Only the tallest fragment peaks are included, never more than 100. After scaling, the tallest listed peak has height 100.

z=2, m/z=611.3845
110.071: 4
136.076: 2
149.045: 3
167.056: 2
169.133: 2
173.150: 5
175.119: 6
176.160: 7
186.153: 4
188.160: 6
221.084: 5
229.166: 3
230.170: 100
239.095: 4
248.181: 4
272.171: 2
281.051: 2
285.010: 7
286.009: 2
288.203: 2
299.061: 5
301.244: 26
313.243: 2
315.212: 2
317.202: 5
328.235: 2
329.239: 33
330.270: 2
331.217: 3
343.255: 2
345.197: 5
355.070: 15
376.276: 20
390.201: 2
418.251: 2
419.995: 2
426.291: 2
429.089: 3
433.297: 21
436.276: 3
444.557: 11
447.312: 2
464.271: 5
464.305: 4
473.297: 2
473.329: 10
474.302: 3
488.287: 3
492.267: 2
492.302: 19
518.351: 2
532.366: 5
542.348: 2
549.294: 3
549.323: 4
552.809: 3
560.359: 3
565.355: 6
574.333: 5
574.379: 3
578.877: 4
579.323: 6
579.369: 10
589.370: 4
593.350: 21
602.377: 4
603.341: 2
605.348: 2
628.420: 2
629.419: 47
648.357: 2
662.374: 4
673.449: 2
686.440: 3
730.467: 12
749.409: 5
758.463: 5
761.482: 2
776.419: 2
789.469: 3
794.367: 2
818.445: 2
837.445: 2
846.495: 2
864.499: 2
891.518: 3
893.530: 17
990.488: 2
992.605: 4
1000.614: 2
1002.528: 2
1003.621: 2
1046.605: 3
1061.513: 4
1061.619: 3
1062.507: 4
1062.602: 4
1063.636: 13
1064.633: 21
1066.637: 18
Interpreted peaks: 376.276 y1 +K[TMT6plex], 433.297 y2 +G, 532.366 y3 +V, 629.419 y4 +P, 315.212 y4^2+, 730.467 y5 +T, 893.530 y6 +Y, 329.239 b1 +[TMT6plex]-V, 492.302 b2 +Y, 593.350 b3 +T, 789.469 b5 +PV, 846.495 b6 +G, 301.244 a1, 464.305 a2, 565.355 a3, 602.377 prec-H2O^2+, 136.076 Y immonium, 230.170 tag ion
Candidates, best first:
  [TMT6plex]-VYTPVGK[TMT6plex] - 99%
Molecular formula: C52[13C]8H98N10[15N]2O14 | Theoretical neutral mass: 1220.7535 Da | Share of listed intensity explained: 51% | Backbone bonds with an ion: 6 of 6 | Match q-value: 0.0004 | Organism: Rattus norvegicus | Neutral mass: 1220.754 Da

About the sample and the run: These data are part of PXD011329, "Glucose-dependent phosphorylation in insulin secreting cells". The sample was sourced from Rattus norvegicus. Sample details: strain: INS-1E; material: cell lysate; medium: Krebs-Ringer bicarbonate HEPES buffer; multiplexed conditions: high glucose 16.7 mM and low glucose 2.5 mM at 5, 30 and 60 min. The digestion used trypsin. Note that the instrument was LTQ Orbitrap Elite.